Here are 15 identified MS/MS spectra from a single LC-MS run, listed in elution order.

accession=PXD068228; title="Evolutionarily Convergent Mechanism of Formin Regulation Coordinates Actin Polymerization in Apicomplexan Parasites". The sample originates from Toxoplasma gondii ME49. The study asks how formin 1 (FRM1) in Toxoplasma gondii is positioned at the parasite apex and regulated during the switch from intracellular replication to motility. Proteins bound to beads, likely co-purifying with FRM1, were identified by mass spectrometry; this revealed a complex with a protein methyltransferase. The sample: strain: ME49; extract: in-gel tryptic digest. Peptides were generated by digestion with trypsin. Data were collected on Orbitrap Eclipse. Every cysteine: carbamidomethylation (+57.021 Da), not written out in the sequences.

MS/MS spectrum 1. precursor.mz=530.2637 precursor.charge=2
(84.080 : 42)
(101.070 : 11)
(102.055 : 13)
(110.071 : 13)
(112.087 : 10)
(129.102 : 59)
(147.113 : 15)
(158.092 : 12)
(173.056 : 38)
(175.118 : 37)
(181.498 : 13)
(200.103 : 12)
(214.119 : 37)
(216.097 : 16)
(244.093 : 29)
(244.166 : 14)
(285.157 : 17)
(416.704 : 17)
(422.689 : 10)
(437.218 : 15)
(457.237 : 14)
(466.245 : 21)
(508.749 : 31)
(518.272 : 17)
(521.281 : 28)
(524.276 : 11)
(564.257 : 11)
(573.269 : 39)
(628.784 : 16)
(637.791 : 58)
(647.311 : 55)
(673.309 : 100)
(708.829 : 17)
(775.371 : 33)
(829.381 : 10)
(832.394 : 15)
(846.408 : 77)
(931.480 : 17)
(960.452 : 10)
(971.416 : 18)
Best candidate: VNAQETNQR (high)
Formula: C41H70N16O17
Identified fragments: 101.070 = immonium Q | 102.055 = immonium E | 112.087 = immonium R-NH3 | 158.092 = y1-NH3 | 175.118 = y1 | 214.119 = b2 | 285.157 = b3 | 518.272 = y4 | 647.311 = y5 | 775.371 = y6 | 829.381 = y7-NH3 | 846.408 = y7 | 960.452 = y8

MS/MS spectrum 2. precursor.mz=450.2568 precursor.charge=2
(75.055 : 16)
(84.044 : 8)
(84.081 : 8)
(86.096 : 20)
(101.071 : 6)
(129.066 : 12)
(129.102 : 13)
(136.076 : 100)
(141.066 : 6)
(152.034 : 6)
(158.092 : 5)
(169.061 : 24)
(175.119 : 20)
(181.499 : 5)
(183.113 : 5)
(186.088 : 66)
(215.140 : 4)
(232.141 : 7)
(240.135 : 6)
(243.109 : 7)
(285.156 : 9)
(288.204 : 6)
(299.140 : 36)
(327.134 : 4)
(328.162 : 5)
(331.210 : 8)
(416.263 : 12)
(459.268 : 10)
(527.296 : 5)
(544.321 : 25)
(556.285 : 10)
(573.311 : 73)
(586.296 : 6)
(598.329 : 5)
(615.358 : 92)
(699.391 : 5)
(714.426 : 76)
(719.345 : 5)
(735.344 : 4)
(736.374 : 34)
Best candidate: GQVAQQIR (high)
Formula: C37H66N14O12
Identified fragments: 84.044 = immonium Q-NH3 | 86.096 = immonium L/I | 101.071 = immonium Q | 158.092 = a2 | 169.061 = b2-NH3 | 175.119 = y1 | 186.088 = b2 | 285.156 = b3 | 288.204 = y2 | 328.162 = int AQQ | 416.263 = y3 | 527.296 = y4-NH3 | 544.321 = y4 | 598.329 = y5-NH3 | 615.358 = y5 | 714.426 = y6

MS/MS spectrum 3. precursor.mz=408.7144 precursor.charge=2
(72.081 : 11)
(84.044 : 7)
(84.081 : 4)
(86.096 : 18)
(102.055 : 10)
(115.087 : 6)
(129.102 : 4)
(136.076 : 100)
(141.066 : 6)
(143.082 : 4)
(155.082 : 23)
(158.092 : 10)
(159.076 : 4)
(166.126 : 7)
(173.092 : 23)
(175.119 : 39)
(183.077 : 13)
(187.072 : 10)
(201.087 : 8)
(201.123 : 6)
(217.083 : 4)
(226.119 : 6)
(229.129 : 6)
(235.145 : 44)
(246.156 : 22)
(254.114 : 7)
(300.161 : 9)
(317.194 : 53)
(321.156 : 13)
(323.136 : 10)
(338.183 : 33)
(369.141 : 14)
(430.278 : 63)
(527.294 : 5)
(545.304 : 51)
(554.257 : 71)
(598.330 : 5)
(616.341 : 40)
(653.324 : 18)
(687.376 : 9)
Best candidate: EAADLAAR (high)
Formula: C33H57N11O13
Identified fragments: 84.044 = immonium E-H2O | 86.096 = immonium L/I | 102.055 = a1 | 115.087 = int AA-CO | 143.082 = int AA | 158.092 = y1-NH3 | 159.076 = int AD-CO | 173.092 = a2 | 175.119 = y1 | 183.077 = b2-H2O | 187.072 = int AD | 201.087 = b2 | 229.129 = y2-NH3 | 246.156 = y2 | 254.114 = b3-H2O | 317.194 = y3 | 369.141 = b4-H2O | 430.278 = y4 | 527.294 = y5-H2O | 545.304 = y5 | 598.330 = y6-H2O | 616.341 = y6 | 687.376 = y7

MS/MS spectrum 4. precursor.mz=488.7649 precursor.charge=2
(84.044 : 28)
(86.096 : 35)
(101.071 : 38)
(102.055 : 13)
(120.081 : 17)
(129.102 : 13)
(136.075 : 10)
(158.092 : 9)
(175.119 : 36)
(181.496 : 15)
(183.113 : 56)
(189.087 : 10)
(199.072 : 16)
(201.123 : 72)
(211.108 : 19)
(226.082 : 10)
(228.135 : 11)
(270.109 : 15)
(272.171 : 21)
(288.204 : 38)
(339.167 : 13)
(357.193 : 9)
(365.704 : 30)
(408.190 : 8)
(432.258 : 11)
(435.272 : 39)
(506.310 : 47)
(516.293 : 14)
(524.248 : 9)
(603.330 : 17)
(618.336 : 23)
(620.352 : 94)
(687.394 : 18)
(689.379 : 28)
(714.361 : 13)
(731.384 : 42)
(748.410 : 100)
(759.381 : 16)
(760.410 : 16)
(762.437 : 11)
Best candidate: EVQNAFLR (high)
Formula: C43H69N13O13
Identified fragments: 84.044 = immonium E-H2O | 86.096 = immonium L/I | 101.071 = immonium Q | 102.055 = a1 | 120.081 = immonium F | 158.092 = y1-NH3 | 175.119 = y1 | 201.123 = a2 | 211.108 = b2-H2O | 228.135 = int VQ | 288.204 = y2 | 339.167 = b3-H2O | 435.272 = y3 | 506.310 = y4 | 524.248 = b5-H2O | 603.330 = y5-NH3 | 620.352 = y5 | 731.384 = y6-NH3 | 748.410 = y6

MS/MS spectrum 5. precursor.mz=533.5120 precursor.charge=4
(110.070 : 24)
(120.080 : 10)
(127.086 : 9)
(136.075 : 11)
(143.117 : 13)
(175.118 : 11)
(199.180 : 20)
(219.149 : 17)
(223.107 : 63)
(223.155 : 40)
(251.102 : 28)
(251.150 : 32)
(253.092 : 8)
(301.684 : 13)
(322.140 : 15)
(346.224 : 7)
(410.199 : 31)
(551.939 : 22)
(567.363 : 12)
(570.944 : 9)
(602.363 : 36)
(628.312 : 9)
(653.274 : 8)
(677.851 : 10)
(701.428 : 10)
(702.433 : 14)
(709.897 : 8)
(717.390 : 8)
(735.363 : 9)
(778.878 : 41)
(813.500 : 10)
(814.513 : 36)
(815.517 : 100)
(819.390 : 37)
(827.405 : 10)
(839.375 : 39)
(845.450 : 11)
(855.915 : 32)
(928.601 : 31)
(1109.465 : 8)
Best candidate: SYAVGPSDVCHIQDPTTKR (high)
Formula: C90H143N27O31S
Identified fragments: 110.070 = immonium H | 136.075 = immonium Y | 175.118 = y1 | 223.107 = a2 | 223.155 = int HI-CO | 251.102 = b2 | 251.150 = int HI | 301.684 = y5++ | 322.140 = b3 | 551.939 = y14+++ | 570.944 = y15+++ | 602.363 = y5 | 628.312 = y10++ | 677.851 = y11++ | 717.390 = y6 | 735.363 = y12++ | 778.878 = y13++ | 827.405 = y14++ | 845.450 = y7 | 855.915 = y15++

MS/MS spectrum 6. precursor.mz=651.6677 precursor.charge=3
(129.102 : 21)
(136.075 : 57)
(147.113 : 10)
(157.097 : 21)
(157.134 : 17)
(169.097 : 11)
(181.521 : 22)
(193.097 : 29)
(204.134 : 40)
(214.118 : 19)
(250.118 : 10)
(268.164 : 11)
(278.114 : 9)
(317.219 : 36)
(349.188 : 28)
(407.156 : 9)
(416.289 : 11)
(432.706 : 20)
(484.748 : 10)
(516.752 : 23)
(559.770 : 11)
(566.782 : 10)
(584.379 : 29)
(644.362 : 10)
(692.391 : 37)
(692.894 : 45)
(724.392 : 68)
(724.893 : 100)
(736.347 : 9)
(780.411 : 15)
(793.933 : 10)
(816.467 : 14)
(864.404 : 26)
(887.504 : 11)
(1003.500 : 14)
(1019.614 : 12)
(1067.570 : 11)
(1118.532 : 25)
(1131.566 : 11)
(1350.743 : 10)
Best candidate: VGGYEPPSM(+15.99)HAVQPAVIGK (high)
Formula: C87H137N23O26S
Identified fragments: 129.102 = a2 | 136.075 = immonium Y | 147.113 = y1 | 157.097 = b2 | 204.134 = y2 | 214.118 = b3 | 278.114 = int GGY | 317.219 = y3 | 407.156 = int GGYE | 416.289 = y4 | 584.379 = y6 | 692.391 = y14-CH4SO++ | 692.894 = y14-CH4SO++ iso1 | 724.392 = y14++ | 724.893 = y14++ iso1 | 780.411 = y15-NH3++ | 1019.614 = y10 | 1350.743 = y13

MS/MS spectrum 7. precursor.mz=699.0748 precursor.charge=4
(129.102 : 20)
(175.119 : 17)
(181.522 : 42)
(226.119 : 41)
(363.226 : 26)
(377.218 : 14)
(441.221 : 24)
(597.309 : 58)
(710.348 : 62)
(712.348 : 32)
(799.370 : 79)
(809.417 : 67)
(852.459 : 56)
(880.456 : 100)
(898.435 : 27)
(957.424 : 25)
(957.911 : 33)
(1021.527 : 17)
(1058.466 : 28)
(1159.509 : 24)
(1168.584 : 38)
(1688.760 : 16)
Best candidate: ERPPTEVAPQVDGEETCVSDGVHER (fairly high)
Formula: C114H181N35O45S
Identified fragments: 175.119 = y1 | 226.119 = int PQ | 441.221 = y3 | 597.309 = y5 | 710.348 = b6 | 712.348 = y6 | 799.370 = y7 | 809.417 = b7 | 852.459 = a8 | 880.456 = b8 | 898.435 = y8 | 957.424 = y17++ | 1058.466 = y9 | 1159.509 = y10

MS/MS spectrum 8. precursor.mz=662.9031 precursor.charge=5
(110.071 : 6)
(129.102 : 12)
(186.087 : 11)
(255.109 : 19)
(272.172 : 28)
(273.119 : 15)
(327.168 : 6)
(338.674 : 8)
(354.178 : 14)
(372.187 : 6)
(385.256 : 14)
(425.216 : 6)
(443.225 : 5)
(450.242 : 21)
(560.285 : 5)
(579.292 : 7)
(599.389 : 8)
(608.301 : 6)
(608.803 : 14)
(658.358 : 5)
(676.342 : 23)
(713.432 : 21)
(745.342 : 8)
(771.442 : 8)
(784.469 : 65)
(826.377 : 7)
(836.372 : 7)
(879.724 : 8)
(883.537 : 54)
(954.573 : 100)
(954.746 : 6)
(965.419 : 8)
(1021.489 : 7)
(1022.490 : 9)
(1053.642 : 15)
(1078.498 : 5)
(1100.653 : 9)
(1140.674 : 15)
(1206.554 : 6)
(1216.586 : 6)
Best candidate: TGKYPQGGSCHTCGSIYHLQIECPEFQR (fairly high)
Formula: C141H212N42O45S3
Identified fragments: 110.071 = immonium H | 338.674 = y5++ | 450.242 = b4 | 579.292 = y4 | 676.342 = y5 | 836.372 = y6 | 965.419 = y7 | 1078.498 = y8 | 1206.554 = y9
Probably co-isolated: ANSVAVANTIIPR (2+), giving 186.087 = b2 | 272.172 = y2 | 273.119 = b3 | 372.187 = b4 | 385.256 = y3 | 443.225 = b5 | 599.389 = y5 | 713.432 = y6 | 784.469 = y7 | 883.537 = y8 | 954.573 = y9 | 1053.642 = y10 | 1140.674 = y11

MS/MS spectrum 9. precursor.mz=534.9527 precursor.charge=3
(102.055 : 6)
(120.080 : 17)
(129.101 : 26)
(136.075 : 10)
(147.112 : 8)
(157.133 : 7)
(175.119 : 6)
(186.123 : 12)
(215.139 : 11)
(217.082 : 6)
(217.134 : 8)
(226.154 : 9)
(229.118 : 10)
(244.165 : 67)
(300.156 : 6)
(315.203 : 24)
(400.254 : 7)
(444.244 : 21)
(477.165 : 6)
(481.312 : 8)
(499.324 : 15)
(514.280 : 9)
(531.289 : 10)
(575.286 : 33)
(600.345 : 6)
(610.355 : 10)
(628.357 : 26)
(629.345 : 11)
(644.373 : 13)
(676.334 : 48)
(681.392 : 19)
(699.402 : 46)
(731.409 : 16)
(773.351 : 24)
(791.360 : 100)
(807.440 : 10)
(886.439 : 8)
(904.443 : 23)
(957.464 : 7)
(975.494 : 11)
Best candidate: GKTLVEALDTMEAPK (high)
Formula: C69H119N17O24S
Identified fragments: 102.055 = immonium E | 129.101 = y1-H2O | 147.112 = y1 | 186.123 = b2 | 215.139 = int TL | 217.082 = int DT | 226.154 = y2-H2O | 229.118 = int VE | 244.165 = y2 | 300.156 = int VEA | 315.203 = y3 | 400.254 = b4 | 444.244 = y4 | 477.165 = int DTME | 481.312 = b5-H2O | 499.324 = b5 | 575.286 = y5 | 610.355 = b6-H2O | 676.334 = y6 | 681.392 = b7-H2O | 699.402 = b7 | 773.351 = y7-H2O | 791.360 = y7 | 886.439 = y8-H2O | 904.443 = y8 | 957.464 = y9-H2O

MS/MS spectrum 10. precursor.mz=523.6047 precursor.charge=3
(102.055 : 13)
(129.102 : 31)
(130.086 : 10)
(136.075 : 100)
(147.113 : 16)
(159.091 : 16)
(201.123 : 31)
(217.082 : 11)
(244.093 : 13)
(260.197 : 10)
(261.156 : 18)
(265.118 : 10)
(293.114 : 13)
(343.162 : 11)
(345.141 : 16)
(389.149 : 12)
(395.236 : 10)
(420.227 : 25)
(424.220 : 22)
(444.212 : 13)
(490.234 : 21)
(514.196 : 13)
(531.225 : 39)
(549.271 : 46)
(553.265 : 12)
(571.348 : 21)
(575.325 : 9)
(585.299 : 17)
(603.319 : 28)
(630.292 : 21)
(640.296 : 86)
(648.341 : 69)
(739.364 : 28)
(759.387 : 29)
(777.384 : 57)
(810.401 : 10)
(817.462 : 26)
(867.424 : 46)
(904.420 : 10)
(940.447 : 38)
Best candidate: ATM(+15.99)LGIVGAVSEYNK (high)
Formula: C68H113N17O23S
Identified fragments: 102.055 = immonium E | 129.102 = y1-H2O | 130.086 = y1-NH3 | 136.075 = immonium Y | 147.113 = y1 | 217.082 = int SE | 261.156 = y2 | 265.118 = int EY-CO | 293.114 = int EY | 424.220 = y3 | 490.234 = b5 | 553.265 = y4 | 575.325 = a6 | 603.319 = b6 | 640.296 = y5 | 739.364 = y6 | 810.401 = y7 | 867.424 = y8
Probably co-isolated: WTNEVYEVECIK (3+), giving 260.197 = y2 | 420.227 = y3 | 531.225 = b4 | 549.271 = y4 | 630.292 = b5 | 648.341 = y5 | 777.384 = y6 | 940.447 = y7

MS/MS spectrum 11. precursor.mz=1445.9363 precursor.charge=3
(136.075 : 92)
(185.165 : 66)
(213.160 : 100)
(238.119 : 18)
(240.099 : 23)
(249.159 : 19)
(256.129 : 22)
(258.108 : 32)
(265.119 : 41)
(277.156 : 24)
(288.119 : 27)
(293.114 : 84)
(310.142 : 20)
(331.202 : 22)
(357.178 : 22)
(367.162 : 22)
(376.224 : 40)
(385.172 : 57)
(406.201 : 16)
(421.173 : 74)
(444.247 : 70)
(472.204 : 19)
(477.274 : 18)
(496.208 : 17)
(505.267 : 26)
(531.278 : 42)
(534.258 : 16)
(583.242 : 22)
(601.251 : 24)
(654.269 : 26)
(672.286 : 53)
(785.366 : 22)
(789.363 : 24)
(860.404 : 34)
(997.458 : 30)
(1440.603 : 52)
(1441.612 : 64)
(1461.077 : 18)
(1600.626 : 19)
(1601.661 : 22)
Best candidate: VLYEQPSAESEAITAADDEEEEEAECPCGEHAEESPAEK (fairly high)
Formula: C177H267N45O78S2
Identified fragments: 136.075 = immonium Y | 185.165 = a2 | 213.160 = b2 | 238.119 = int PSA-H2O | 240.099 = int EQ-H2O | 249.159 = int LY-CO | 256.129 = int PSA | 258.108 = int EQ | 265.119 = int YE-CO | 277.156 = int LY | 288.119 = int SAE | 293.114 = int YE | 376.224 = b3 | 385.172 = int PSAE | 406.201 = int LYE | 421.173 = int YEQ | 444.247 = y4 | 472.204 = int PSAES | 477.274 = a4 | 505.267 = b4 | 531.278 = y5 | 534.258 = int LYEQ | 601.251 = int PSAESE | 672.286 = y12++ | 789.363 = y7 | 860.404 = y8 | 997.458 = y9 | 1440.603 = y13 | 1441.612 = y13 iso1 | 1600.626 = y14

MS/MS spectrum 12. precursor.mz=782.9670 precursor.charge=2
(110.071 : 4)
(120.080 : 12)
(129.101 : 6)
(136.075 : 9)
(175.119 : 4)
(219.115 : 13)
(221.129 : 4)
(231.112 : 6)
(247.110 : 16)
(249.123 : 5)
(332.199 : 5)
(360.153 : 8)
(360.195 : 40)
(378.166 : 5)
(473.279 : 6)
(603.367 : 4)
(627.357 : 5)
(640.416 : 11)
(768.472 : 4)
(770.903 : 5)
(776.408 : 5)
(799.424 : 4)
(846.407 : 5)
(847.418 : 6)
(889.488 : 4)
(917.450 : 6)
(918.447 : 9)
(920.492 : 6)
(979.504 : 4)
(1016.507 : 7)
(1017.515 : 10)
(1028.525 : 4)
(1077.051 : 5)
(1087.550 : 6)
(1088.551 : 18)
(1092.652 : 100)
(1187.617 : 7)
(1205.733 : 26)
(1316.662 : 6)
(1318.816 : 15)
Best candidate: M(+15.99)VILPNLQPLVVGR (fairly high)
Formula: C71H125N19O18S
Identified fragments: 175.119 = y1 | 219.115 = a2 | 247.110 = b2 | 332.199 = a3 | 360.195 = b3 | 473.279 = b4 | 603.367 = y11++ | 640.416 = y6 | 768.472 = y7 | 1092.652 = y10 | 1205.733 = y11 | 1318.816 = y12
Probably co-isolated: FTEVAVAYEYLMK (2+), giving 249.123 = b2 | 378.166 = b3 | 846.407 = y6 | 1016.507 = y8 | 1087.550 = y9

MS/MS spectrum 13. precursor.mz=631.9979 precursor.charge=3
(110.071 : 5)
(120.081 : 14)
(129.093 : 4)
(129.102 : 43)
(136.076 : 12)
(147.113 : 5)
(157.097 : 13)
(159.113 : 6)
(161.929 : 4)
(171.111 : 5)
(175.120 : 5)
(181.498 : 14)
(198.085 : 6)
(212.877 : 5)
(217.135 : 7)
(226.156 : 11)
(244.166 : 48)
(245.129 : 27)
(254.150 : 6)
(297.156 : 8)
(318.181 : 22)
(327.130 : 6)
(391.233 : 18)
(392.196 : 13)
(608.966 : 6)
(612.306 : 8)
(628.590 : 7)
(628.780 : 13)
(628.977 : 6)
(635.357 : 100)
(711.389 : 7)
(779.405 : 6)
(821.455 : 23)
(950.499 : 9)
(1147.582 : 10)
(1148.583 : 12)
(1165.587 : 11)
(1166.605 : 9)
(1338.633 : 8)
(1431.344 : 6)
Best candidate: GVGTIMAVGGTESVPFFPK (fairly high)
Formula: C87H136N20O25S
Identified fragments: 120.081 = immonium F | 129.102 = a2 | 147.113 = y1 | 157.097 = b2 | 171.111 = int AV | 217.135 = int PF-CO | 226.156 = y2-H2O | 244.166 = y2 | 245.129 = int PF | 297.156 = b4-H2O | 318.181 = y5++ | 391.233 = y3 | 392.196 = int PFF | 635.357 = y5 | 711.389 = b8-H2O | 821.455 = y7 | 950.499 = y8 | 1147.582 = y11-H2O | 1148.583 = y11-H2O iso1 | 1165.587 = y11

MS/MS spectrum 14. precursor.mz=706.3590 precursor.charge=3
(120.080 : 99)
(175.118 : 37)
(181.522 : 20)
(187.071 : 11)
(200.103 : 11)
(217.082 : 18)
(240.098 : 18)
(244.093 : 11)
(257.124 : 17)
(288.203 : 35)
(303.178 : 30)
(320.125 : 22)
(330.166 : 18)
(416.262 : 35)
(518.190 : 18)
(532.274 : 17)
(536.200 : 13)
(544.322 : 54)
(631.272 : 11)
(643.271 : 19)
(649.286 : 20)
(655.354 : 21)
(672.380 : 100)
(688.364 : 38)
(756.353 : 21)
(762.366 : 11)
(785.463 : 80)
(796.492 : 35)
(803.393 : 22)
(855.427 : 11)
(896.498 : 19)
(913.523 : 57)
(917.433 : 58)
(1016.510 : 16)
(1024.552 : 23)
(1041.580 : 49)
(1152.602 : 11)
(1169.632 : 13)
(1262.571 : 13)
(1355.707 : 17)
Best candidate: DGFSELLDAQQQLQQLQR (high)
Formula: C90H145N27O32
Identified fragments: 120.080 = immonium F | 175.118 = y1 | 187.071 = int DA | 200.103 = int AQ | 217.082 = int SE | 257.124 = int QQ | 303.178 = y2 | 320.125 = b3 | 330.166 = int SEL | 416.262 = y3 | 518.190 = b5-H2O | 536.200 = b5 | 544.322 = y4 | 631.272 = b6-H2O | 649.286 = b6 | 655.354 = y5-NH3 | 672.380 = y5 | 762.366 = b7 | 785.463 = y6 | 896.498 = y7-NH3 | 913.523 = y7 | 1024.552 = y8-NH3 | 1041.580 = y8 | 1169.632 = y9 | 1355.707 = y11

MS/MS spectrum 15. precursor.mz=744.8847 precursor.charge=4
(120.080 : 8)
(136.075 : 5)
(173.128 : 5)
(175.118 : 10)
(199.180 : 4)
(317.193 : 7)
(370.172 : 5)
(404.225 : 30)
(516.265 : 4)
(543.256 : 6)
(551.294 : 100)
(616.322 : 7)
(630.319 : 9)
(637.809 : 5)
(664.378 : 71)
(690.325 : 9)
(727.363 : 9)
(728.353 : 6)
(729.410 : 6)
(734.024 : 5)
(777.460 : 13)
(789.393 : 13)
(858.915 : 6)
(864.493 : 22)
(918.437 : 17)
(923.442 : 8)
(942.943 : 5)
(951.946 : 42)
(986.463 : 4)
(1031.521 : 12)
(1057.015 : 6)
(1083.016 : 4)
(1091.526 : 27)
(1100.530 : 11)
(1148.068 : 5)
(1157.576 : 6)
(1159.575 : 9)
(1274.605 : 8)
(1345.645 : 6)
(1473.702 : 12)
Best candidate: YELHFVELQDAQKDEGPLSIIFSAAR (high)
Formula: C135H206N34O42
Identified fragments: 120.080 = immonium F | 136.075 = immonium Y | 175.118 = y1 | 317.193 = y3 | 404.225 = y4 | 516.265 = b8++ | 543.256 = b4 | 551.294 = y5 | 637.809 = b10++ | 664.378 = y6 | 690.325 = b5 | 728.353 = b12-H2O++ | 734.024 = b19+++ | 777.460 = y7 | 789.393 = b6 | 858.915 = b14++ | 864.493 = y8 | 918.437 = b7 | 923.442 = b15++ | 942.943 = b16-H2O++ | 951.946 = b16++ | 1031.521 = b8 | 1057.015 = b18++ | 1091.526 = b19-H2O++ | 1100.530 = b19++ | 1148.068 = b20-H2O++ | 1159.575 = b9 | 1274.605 = b10 | 1345.645 = b11 | 1473.702 = b12